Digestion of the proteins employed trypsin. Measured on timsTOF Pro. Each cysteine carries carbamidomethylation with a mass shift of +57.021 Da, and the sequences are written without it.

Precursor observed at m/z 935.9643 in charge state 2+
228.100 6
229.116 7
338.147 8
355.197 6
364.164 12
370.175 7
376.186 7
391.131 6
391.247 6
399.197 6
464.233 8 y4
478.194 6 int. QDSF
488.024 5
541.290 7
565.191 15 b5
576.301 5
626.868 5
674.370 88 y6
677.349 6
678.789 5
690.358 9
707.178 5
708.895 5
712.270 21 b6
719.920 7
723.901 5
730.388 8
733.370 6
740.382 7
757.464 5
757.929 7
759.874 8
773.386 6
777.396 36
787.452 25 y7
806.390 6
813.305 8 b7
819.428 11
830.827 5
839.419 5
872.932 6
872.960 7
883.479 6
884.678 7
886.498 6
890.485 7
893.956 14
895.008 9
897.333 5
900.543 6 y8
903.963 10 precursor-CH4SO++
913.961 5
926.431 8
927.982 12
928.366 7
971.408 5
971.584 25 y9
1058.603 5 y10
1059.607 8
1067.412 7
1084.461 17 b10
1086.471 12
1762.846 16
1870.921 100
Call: SM[Oxidation]QDSFTSAIIPLTTDK (0.99)
Formula: C80H131N19O30S
Share of listed intensity explained: 32%
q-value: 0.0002
Precursor neutral mass: 1869.914 Da